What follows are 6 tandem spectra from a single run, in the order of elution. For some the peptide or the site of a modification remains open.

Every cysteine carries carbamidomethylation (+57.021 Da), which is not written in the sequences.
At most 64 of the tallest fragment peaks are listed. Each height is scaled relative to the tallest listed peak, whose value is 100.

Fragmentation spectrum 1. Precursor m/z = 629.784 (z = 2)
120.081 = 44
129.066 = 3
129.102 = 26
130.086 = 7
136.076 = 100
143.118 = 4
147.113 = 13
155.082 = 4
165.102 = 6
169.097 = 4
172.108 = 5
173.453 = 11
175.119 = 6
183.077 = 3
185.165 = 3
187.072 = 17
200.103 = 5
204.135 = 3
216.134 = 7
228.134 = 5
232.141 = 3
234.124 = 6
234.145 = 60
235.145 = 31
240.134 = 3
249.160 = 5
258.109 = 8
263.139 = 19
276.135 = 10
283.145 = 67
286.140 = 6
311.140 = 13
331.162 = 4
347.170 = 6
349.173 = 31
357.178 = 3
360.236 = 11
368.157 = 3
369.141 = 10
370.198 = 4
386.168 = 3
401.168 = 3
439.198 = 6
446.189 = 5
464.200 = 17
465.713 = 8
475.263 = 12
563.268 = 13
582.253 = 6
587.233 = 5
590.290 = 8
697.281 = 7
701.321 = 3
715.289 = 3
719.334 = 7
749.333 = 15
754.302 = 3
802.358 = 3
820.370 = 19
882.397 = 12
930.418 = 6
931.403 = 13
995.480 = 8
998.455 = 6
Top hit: YFQAGEVDN(+0.98)SK
ID confidence: 99%
Not ruled out: none close
Fragment matches:
120.081 = 44 (imm(F))
129.066 = 3 (int AG)
129.102 = 26 (y1-H2O)
130.086 = 7 (y1-NH3)
136.076 = 100 (imm(Y))
143.118 = 4 (?)
147.113 = 13 (y1)
155.082 = 4 (?)
165.102 = 6 (?)
169.097 = 4 (?)
172.108 = 5 (int QA-CO)
173.453 = 11 (?)
175.119 = 6 (?)
183.077 = 3 (?)
185.165 = 3 (?)
187.072 = 17 (int GE)
200.103 = 5 (int QA)
204.135 = 3 (?)
216.134 = 7 (y2-H2O)
228.134 = 5 (?)
232.141 = 3 (?)
234.124 = 6 (?)
234.145 = 60 (y2)
235.145 = 31 (?)
240.134 = 3 (?)
249.160 = 5 (?)
258.109 = 8 (int AGE)
263.139 = 19 (?)
276.135 = 10 (int FQ)
283.145 = 67 (a2)
286.140 = 6 (int GEV)
311.140 = 13 (b2)
331.162 = 4 (y3-H2O)
347.170 = 6 (int FQA)
349.173 = 31 (y3)
357.178 = 3 (int AGEV)
360.236 = 11 (?)
368.157 = 3 (?)
369.141 = 10 (?)
370.198 = 4 (?)
386.168 = 3 (int QAGE)
401.168 = 3 (int GEVD)
439.198 = 6 (b3)
446.189 = 5 (y4-H2O)
464.200 = 17 (y4)
465.713 = 8 (y9-H2O^2+)
475.263 = 12 (?)
563.268 = 13 (y5)
582.253 = 6 (?)
587.233 = 5 (?)
590.290 = 8 (?)
697.281 = 7 (?)
701.321 = 3 (?)
715.289 = 3 (?)
719.334 = 7 (?)
749.333 = 15 (y7)
754.302 = 3 (?)
802.358 = 3 (y8-H2O)
820.370 = 19 (y8)
882.397 = 12 (?)
930.418 = 6 (y9-H2O)
931.403 = 13 (y9-NH3)
995.480 = 8 (?)
998.455 = 6 (?)

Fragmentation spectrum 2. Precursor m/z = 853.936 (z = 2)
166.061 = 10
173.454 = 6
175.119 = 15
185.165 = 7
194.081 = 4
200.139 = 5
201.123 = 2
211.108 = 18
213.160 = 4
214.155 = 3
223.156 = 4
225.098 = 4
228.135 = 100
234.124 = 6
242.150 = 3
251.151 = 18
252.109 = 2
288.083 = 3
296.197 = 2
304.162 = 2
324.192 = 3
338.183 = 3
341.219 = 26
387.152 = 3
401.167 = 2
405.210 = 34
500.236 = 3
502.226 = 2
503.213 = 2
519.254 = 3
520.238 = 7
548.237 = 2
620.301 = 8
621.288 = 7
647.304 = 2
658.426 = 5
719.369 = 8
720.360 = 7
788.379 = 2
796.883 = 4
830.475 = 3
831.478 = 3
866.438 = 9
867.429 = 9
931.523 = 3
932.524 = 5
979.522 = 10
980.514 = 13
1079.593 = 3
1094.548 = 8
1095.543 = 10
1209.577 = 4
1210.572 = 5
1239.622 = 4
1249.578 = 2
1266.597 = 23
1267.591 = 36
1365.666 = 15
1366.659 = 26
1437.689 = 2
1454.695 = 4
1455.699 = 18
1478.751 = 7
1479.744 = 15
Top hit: VQIVGDDLFVTN(+0.98)TER
ID confidence: 98%
Not ruled out: none close
Fragment matches:
166.061 = 10 (?)
173.454 = 6 (?)
175.119 = 15 (y1)
185.165 = 7 (int IV-CO)
194.081 = 4 (?)
200.139 = 5 (a2)
201.123 = 2 (int VT)
211.108 = 18 (b2-NH3)
213.160 = 4 (int IV)
214.155 = 3 (int QI-CO)
223.156 = 4 (?)
225.098 = 4 (?)
228.135 = 100 (b2)
234.124 = 6 (?)
242.150 = 3 (int QI)
251.151 = 18 (?)
252.109 = 2 (?)
288.083 = 3 (int GDD)
296.197 = 2 (?)
304.162 = 2 (y2)
324.192 = 3 (b3-NH3)
338.183 = 3 (?)
341.219 = 26 (b3)
387.152 = 3 (int VGDD)
401.167 = 2 (int GDDL)
405.210 = 34 (y3)
500.236 = 3 (?)
502.226 = 2 (y4-H2O)
503.213 = 2 (y4-NH3)
519.254 = 3 (?)
520.238 = 7 (y4)
548.237 = 2 (?)
620.301 = 8 (?)
621.288 = 7 (y5)
647.304 = 2 (?)
658.426 = 5 (?)
719.369 = 8 (?)
720.360 = 7 (y6)
788.379 = 2 (?)
796.883 = 4 (?)
830.475 = 3 (?)
831.478 = 3 (?)
866.438 = 9 (?)
867.429 = 9 (y7)
931.523 = 3 (?)
932.524 = 5 (?)
979.522 = 10 (?)
980.514 = 13 (y8)
1079.593 = 3 (?)
1094.548 = 8 (?)
1095.543 = 10 (y9)
1209.577 = 4 (?)
1210.572 = 5 (y10)
1239.622 = 4 (?)
1249.578 = 2 (y11-H2O)
1266.597 = 23 (?)
1267.591 = 36 (y11)
1365.666 = 15 (?)
1366.659 = 26 (y12)
1437.689 = 2 (?)
1454.695 = 4 (?)
1455.699 = 18 (?)
1478.751 = 7 (?)
1479.744 = 15 (y13)

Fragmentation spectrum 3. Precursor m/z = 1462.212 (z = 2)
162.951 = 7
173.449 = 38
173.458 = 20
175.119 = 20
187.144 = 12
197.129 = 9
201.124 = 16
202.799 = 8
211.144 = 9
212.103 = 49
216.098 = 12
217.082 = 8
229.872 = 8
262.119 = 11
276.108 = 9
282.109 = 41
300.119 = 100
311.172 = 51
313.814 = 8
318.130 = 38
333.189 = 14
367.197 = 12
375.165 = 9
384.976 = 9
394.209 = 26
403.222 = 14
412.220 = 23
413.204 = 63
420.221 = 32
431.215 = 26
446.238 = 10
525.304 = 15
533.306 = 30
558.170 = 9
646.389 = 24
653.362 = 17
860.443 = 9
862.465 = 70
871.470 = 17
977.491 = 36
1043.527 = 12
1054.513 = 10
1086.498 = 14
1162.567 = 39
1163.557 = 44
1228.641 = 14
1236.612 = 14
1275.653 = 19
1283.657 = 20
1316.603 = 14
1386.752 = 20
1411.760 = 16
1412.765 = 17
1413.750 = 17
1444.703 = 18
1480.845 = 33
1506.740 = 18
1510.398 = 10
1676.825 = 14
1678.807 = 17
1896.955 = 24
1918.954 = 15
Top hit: DTTIYPNVTLQGNTEIGEN(+0.98)SEILSGTR
ID confidence: 90%
Not ruled out: none close
Fragment matches:
162.951 = 7 (?)
173.449 = 38 (?)
173.458 = 20 (?)
175.119 = 20 (y1)
187.144 = 12 (?)
197.129 = 9 (?)
201.124 = 16 (int VT)
202.799 = 8 (?)
211.144 = 9 (?)
212.103 = 49 (int PN)
216.098 = 12 (int NT)
217.082 = 8 (b2)
229.872 = 8 (?)
262.119 = 11 (?)
276.108 = 9 (?)
282.109 = 41 (?)
300.119 = 100 (b3-H2O)
311.172 = 51 (int PNV)
313.814 = 8 (?)
318.130 = 38 (b3)
333.189 = 14 (y3)
367.197 = 12 (?)
375.165 = 9 (int YPN)
384.976 = 9 (?)
394.209 = 26 (?)
403.222 = 14 (a4)
412.220 = 23 (int PNVT)
413.204 = 63 (b4-H2O)
420.221 = 32 (y4)
431.215 = 26 (b4)
446.238 = 10 (?)
525.304 = 15 (int PNVTL)
533.306 = 30 (y5)
558.170 = 9 (?)
646.389 = 24 (y6)
653.362 = 17 (int PNVTLQ)
860.443 = 9 (?)
862.465 = 70 (y8)
871.470 = 17 (?)
977.491 = 36 (y9)
1043.527 = 12 (?)
1054.513 = 10 (?)
1086.498 = 14 (?)
1162.567 = 39 (?)
1163.557 = 44 (y11)
1228.641 = 14 (?)
1236.612 = 14 (?)
1275.653 = 19 (?)
1283.657 = 20 (?)
1316.603 = 14 (?)
1386.752 = 20 (?)
1411.760 = 16 (?)
1412.765 = 17 (?)
1413.750 = 17 (?)
1444.703 = 18 (?)
1480.845 = 33 (?)
1506.740 = 18 (y14)
1510.398 = 10 (?)
1676.825 = 14 (?)
1678.807 = 17 (?)
1896.955 = 24 (?)
1918.954 = 15 (y18)

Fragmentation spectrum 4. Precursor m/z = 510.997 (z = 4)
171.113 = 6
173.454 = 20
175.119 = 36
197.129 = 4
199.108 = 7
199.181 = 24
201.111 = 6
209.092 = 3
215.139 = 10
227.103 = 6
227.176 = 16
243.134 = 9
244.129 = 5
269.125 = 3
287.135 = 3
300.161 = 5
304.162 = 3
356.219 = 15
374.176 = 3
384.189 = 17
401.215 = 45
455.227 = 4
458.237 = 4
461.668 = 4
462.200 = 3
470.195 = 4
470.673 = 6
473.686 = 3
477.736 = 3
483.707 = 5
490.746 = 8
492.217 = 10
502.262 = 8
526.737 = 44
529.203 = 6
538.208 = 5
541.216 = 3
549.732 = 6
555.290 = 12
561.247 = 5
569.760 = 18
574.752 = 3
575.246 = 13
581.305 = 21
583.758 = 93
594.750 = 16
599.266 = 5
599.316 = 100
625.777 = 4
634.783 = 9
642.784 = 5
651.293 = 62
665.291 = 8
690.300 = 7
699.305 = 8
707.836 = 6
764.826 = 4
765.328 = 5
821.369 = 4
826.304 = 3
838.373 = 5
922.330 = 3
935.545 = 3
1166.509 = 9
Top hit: ILELMEAVDNYIPTPER, carrying a calcium ion in place of two protons (+37.947 Da) at an undetermined site
ID confidence: 90%
Not ruled out: none close
Fragment matches:
171.113 = 6 (?)
173.454 = 20 (?)
175.119 = 36 (y1)
197.129 = 4 (?)
199.108 = 7 (?)
199.181 = 24 (a2)
201.111 = 6 (y3^2+)
209.092 = 3 (?)
215.139 = 10 (?)
227.103 = 6 (?)
227.176 = 16 (b2)
243.134 = 9 (?)
244.129 = 5 (?)
269.125 = 3 (?)
287.135 = 3 (y2-NH3)
300.161 = 5 (y5^2+)
304.162 = 3 (y2)
356.219 = 15 (b3)
374.176 = 3 (int ELM)
384.189 = 17 (y3-NH3)
401.215 = 45 (y3)
455.227 = 4 (?)
458.237 = 4 (?)
461.668 = 4 (?)
462.200 = 3 (?)
470.195 = 4 (?)
470.673 = 6 (?)
473.686 = 3 (?)
477.736 = 3 (?)
483.707 = 5 (?)
490.746 = 8 (?)
492.217 = 10 (?)
502.262 = 8 (y4)
526.737 = 44 (?)
529.203 = 6 (?)
538.208 = 5 (?)
541.216 = 3 (?)
549.732 = 6 (?)
555.290 = 12 (?)
561.247 = 5 (?)
569.760 = 18 (?)
574.752 = 3 (?)
575.246 = 13 (?)
581.305 = 21 (y5-H2O)
583.758 = 93 (?)
594.750 = 16 (?)
599.266 = 5 (?)
599.316 = 100 (y5)
625.777 = 4 (?)
634.783 = 9 (?)
642.784 = 5 (?)
651.293 = 62 (?)
665.291 = 8 (?)
690.300 = 7 (?)
699.305 = 8 (?)
707.836 = 6 (?)
764.826 = 4 (?)
765.328 = 5 (?)
821.369 = 4 (?)
826.304 = 3 (?)
838.373 = 5 (b7)
922.330 = 3 (?)
935.545 = 3 (?)
1166.509 = 9 (b10)

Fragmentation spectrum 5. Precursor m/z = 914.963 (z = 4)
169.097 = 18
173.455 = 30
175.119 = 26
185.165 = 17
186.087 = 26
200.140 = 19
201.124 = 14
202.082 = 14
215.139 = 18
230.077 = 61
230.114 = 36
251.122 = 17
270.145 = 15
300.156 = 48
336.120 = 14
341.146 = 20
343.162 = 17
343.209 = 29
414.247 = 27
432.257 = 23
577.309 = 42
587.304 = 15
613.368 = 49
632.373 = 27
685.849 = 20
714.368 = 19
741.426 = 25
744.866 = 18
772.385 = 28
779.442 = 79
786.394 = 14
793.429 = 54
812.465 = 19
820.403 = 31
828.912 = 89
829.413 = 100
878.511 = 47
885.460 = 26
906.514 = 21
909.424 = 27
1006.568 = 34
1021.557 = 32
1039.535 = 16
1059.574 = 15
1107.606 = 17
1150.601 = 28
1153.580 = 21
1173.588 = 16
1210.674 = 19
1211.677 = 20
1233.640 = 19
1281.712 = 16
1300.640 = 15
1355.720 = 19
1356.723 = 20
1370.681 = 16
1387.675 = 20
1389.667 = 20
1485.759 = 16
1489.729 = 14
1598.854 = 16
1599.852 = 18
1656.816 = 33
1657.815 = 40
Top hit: no confident match

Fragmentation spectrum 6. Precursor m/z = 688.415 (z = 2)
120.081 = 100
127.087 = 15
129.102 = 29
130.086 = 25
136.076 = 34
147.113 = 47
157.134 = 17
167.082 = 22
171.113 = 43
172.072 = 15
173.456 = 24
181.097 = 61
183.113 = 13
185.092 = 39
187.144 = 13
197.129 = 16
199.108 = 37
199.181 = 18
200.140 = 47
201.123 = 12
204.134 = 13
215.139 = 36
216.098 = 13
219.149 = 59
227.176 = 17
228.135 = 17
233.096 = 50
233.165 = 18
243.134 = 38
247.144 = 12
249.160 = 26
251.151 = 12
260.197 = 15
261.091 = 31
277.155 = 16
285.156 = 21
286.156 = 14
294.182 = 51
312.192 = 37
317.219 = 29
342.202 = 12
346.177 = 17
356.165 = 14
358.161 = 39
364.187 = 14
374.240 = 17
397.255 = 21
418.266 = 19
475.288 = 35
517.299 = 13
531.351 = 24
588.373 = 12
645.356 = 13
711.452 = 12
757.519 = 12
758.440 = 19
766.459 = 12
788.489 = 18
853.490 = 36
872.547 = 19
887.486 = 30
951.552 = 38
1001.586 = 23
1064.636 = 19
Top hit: PTLLYSLITNIK
ID confidence: 99%
Not ruled out: none close
Fragment matches:
120.081 = 100 (?)
127.087 = 15 (?)
129.102 = 29 (y1-H2O)
130.086 = 25 (y1-NH3)
136.076 = 34 (imm(Y))
147.113 = 47 (y1)
157.134 = 17 (?)
167.082 = 22 (?)
171.113 = 43 (a2)
172.072 = 15 (?)
173.456 = 24 (?)
181.097 = 61 (b2-H2O)
183.113 = 13 (?)
185.092 = 39 (?)
187.144 = 13 (?)
197.129 = 16 (?)
199.108 = 37 (b2)
199.181 = 18 (?)
200.140 = 47 (?)
201.123 = 12 (?)
204.134 = 13 (?)
215.139 = 36 (?)
216.098 = 13 (?)
219.149 = 59 (?)
227.176 = 17 (?)
228.135 = 17 (?)
233.096 = 50 (?)
233.165 = 18 (?)
243.134 = 38 (?)
247.144 = 12 (?)
249.160 = 26 (?)
251.151 = 12 (?)
260.197 = 15 (y2)
261.091 = 31 (?)
277.155 = 16 (?)
285.156 = 21 (?)
286.156 = 14 (?)
294.182 = 51 (b3-H2O)
312.192 = 37 (b3)
317.219 = 29 (?)
342.202 = 12 (?)
346.177 = 17 (int LYS-H2O)
356.165 = 14 (?)
358.161 = 39 (?)
364.187 = 14 (int LYS)
374.240 = 17 (y3)
397.255 = 21 (?)
418.266 = 19 (?)
475.288 = 35 (y4)
517.299 = 13 (?)
531.351 = 24 (?)
588.373 = 12 (y5)
645.356 = 13 (?)
711.452 = 12 (?)
757.519 = 12 (?)
758.440 = 19 (?)
766.459 = 12 (?)
788.489 = 18 (y7)
853.490 = 36 (?)
872.547 = 19 (?)
887.486 = 30 (?)
951.552 = 38 (y8)
1001.586 = 23 (?)
1064.636 = 19 (y9)

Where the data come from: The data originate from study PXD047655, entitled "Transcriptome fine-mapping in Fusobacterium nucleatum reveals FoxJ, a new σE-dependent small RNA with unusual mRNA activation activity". The biological source of the sample is Fusobacterium nucleatum subsp. nucleatum ATCC 23726. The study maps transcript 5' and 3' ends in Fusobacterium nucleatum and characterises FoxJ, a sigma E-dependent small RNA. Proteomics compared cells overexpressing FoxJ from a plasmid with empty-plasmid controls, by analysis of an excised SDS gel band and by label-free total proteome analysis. Recorded for this sample: strain: ATCC 23726; material: cells; genome: NZ_CP028109.1. Digestion was done with trypsin. Acquisition: HCD on Orbitrap Fusion.